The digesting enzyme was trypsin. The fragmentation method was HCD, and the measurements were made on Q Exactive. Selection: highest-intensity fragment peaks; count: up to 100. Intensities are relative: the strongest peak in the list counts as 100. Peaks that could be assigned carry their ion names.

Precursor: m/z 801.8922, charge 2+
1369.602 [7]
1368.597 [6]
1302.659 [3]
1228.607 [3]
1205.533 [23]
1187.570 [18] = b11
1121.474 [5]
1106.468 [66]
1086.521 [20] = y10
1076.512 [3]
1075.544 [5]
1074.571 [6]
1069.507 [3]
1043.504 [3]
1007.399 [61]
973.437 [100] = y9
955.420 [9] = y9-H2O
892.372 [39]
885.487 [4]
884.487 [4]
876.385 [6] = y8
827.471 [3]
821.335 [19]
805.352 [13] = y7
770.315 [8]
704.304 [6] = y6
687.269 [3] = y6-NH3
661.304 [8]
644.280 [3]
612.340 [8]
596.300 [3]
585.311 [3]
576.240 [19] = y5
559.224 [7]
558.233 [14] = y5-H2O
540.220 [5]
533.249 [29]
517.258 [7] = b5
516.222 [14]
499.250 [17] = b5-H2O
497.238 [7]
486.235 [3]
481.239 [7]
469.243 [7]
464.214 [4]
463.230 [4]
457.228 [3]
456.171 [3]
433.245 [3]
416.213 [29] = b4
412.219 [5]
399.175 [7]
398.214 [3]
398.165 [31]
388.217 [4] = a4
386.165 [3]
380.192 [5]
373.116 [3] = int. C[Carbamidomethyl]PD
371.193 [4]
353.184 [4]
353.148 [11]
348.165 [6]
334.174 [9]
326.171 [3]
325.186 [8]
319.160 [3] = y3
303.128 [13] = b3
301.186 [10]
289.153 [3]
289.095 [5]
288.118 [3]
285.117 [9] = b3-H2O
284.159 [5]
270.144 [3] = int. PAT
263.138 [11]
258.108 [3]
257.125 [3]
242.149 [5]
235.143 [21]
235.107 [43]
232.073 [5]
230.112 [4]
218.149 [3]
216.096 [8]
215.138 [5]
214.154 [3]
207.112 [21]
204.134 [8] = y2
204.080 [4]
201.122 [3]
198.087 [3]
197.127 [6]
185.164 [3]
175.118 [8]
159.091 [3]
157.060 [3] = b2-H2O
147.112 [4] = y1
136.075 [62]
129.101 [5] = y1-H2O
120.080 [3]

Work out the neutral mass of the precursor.
M = (m/z − 1.00728) × 2 = 1601.770 Da.

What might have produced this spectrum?
SSQLTLPATQC[Carbamidomethyl]PDGK (0.99)

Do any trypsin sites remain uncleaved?
There are none.

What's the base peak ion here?
It is y9 at m/z 973.437: the last 9 residues (PATQCPDGK), charge 1+.

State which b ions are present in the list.
b3, b4, b5 and b11.